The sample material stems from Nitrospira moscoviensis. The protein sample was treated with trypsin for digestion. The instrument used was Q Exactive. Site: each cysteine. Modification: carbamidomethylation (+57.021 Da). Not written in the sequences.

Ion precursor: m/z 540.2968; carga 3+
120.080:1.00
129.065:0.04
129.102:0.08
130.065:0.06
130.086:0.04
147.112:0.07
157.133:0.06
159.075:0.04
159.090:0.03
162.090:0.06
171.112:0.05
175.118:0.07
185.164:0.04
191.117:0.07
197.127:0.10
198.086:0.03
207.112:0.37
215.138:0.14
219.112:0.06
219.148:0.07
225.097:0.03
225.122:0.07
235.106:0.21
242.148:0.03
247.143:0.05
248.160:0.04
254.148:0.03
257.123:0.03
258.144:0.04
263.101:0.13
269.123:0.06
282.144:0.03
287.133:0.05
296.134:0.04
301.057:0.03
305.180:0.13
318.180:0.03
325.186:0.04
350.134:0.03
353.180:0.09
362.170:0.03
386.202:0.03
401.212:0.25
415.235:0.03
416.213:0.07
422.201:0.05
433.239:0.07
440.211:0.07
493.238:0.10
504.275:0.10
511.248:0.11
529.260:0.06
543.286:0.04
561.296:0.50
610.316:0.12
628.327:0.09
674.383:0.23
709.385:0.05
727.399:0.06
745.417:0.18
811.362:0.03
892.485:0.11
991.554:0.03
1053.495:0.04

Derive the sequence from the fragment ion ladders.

The precursor is at m/z 540.2968, its charge is 3+, and its neutral mass is 1617.869 Da.

y-ion series, C-terminus onward, starting at 19.018 (water plus a proton):
y1 147.112: +128.094 = K
y2 248.160: +101.048 = T
y3 305.180: +57.020 = G
y4 433.239: +128.059 = Q
y5 504.275: +71.036 = A
y6 561.296: +57.021 = G
y7 674.383: +113.087 = L/I
y8 745.417: +71.034 = A
y9 892.485: +147.068 = F
y10 991.554: +99.069 = V
Beyond the last y ion, up to the whole peptide (MH+): 627.32 = residues left unassigned

We read the b series from the N-terminus, starting from a proton (1.007):
b? 529.260: +528.253 = residues left unassigned
b? 628.327: +99.067 = V
b? 727.399: +99.072 = V

Result: (528.253 Da)VVFALGAQGTK, incomplete where a mass is shown. L is written for L/I.

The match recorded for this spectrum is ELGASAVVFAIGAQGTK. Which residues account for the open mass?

ELGASA accounts for the 528.253 gap (calc. 528.254).
Whole peptide: calculated 1617.873 Da, measured 1617.869.

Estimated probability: 99%
Matched peaks: imm. F 120.08 | int(GA) 129.07 | y1-H2O 129.10 | y1-NH3 130.09 | y1 147.11 | int(AS) 159.08 | int(LG) 171.11 | int(FA-CO) 191.12 | a2 215.14 | int(FA) 219.11 | int(VF-CO) 219.15 | b2-H2O 225.12 | int(LGA) 242.15 | int(VF) 247.14 | y2 248.16 | int(GAQ) 257.12 | int(SAV) 258.14 | int(QGT-H2O) 269.12 | b3-H2O 282.14 | int(QGT) 287.13 | y3 305.18 | int(VFA) 318.18 | b4-H2O 353.18 | y4-NH3 416.21 | y4 433.24 | b5-H2O 440.21 | y5 504.28 | b6-H2O 511.25 | b6 529.26 | y6-H2O 543.29 | y6 561.30 | b7-H2O 610.32 | b7 628.33 | y7 674.38 | b8-H2O 709.39 | b8 727.40 | y8 745.42 | y9 892.49 | y10 991.55
Probable co-eluting peptide: SFDFVIASHVLEHSADPER, charge 4, m/z 539.76; its peaks: y1 175.12 | b2 235.11 | b3 350.13 | y3 401.21 | y7 811.36 | y9 1053.50